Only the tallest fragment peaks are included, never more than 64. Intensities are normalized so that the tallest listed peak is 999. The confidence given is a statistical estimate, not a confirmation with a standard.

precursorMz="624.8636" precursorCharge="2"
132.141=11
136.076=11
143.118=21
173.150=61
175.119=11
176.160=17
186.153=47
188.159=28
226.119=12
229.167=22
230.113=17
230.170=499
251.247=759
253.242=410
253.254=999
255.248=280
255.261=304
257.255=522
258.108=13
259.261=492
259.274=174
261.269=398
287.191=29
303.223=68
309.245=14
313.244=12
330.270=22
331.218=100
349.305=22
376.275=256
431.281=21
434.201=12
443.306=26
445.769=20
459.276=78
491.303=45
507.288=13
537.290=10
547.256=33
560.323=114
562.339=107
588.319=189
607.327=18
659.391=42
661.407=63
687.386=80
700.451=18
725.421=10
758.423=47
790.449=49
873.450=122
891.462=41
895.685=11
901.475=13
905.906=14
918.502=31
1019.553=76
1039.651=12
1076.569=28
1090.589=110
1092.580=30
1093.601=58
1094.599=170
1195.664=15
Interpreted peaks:
- 376.275: y1
- 491.303: y2
- 562.339: y3
- 661.407: y4
- 790.449: y5
- 918.502: y6
- 331.218: b1
- 459.276: b2
- 588.319: b3
- 687.386: b4
- 758.423: b5
- 873.450: b6
- 901.475: y6-NH3
- 303.223: a1
- 431.281: a2
- 560.323: a3
- 659.391: a4
- 230.170: cleaved tag
Shortlist: {"(+229.16)-TQEVADK(+229.16)": "high, 99%"}
Molecular formula: C48[13C]8H95N11[15N]2O18; Calculated monoisotopic mass: 1247.7127 Da; Precursor error: -0.1 ppm; Matched intensity: 26%; Bonds covered: 6 of 6; Protein's organism: Mytilus galloprovincialis; Stretches of unproven order: none

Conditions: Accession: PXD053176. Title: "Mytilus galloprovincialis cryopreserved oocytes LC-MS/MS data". The sample under study is from Mytilus galloprovincialis. Enzyme used for proteolysis: trypsin. These spectra were measured on LTQ Orbitrap Elite.